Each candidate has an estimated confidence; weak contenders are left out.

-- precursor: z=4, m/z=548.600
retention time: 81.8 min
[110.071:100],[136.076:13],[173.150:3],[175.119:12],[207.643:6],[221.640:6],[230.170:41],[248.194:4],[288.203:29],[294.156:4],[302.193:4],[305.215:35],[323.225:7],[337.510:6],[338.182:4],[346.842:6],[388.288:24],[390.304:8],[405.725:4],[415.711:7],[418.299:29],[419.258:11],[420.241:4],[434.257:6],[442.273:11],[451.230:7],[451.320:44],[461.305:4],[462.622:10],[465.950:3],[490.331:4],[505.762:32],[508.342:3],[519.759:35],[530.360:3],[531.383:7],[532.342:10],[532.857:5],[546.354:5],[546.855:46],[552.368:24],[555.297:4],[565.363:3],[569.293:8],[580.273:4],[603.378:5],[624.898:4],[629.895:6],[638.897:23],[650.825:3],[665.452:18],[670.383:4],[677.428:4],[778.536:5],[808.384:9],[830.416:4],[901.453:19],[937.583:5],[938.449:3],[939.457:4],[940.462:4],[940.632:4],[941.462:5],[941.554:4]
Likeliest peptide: [+304.2071]-NIAGK[+304.2071]PSHLLTK[+304.2071] (0.99)
Elemental formula: C81[13C]21H174N20[15N]6O25; Calculated monoisotopic mass: 2190.3670 Da; Matched intensity: 42%; Cleavages seen: 9 of 11; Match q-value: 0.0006; Measured neutral mass: 2190.371 Da; Order not shown by the fragments: G4-K5, P6-S7
Identified fragments: {"imm. H": 110.071, "cleaved tag": 305.215, "internal SHL": 338.182, "b1": 419.258, "y1": 451.320, "b2": 532.342, "b5++": 546.855, "y2": 552.368, "b3": 603.378, "b7-H2O++": 629.895, "b7++": 638.897, "y3": 665.452, "y4": 778.536}

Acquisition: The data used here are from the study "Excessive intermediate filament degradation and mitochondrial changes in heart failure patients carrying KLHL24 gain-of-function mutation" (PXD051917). Material from Homo sapiens was analysed. Proteins were digested with trypsin. Instrument = Orbitrap Exploris 480; fragmentation = HCD.